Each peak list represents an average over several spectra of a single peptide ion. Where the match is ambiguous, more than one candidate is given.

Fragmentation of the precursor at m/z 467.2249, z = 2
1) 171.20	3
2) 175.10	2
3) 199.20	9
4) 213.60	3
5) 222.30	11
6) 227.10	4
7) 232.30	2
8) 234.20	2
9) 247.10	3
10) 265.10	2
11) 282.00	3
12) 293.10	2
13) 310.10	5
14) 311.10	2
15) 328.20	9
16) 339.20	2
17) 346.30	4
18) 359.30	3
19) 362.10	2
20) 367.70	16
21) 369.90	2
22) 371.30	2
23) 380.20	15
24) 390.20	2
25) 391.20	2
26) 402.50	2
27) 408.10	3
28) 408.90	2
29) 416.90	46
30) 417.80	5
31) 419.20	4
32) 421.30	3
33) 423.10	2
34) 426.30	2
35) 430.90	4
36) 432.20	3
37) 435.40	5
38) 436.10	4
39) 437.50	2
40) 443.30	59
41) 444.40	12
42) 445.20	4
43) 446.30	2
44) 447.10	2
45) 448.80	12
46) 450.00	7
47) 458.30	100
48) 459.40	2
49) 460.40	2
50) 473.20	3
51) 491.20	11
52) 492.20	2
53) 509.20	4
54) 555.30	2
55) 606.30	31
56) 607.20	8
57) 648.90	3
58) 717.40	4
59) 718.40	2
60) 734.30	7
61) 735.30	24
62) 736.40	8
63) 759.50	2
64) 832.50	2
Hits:
* TPEYPNGR | confident
Modifications: none
Chemical formula: C40H60N12O14
Theoretical neutral mass: 932.4352 Da
Organism: Schizosaccharomyces pombe
Order not shown by the fragments: N6-G7
Peak annotations: 175.10 is y1 +R; 346.30 is y3 +NG; 443.30 is y4 +P; 222.30 is y4++; 606.30 is y5 +Y; 735.30 is y6 +E; 416.90 is y7++ +P; 199.20 is b2 +TP; 328.20 is b3 +E; 491.20 is b4 +Y; 759.50 is b7 +PNG; 426.30 is y4-NH3; 717.40 is y6-H2O; 310.10 is b3-H2O; 473.20 is b4-H2O; 171.20 is a2; 458.30 is prec-H2O++; 444.40 is y4 isotope; 492.20 is b4 isotope; 607.20 is y5 isotope; 736.40 is y6 isotope

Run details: The specimen is from Schizosaccharomyces pombe. The fragmentation method was CID. Expect fragment mass errors of up to 0.5 m/z.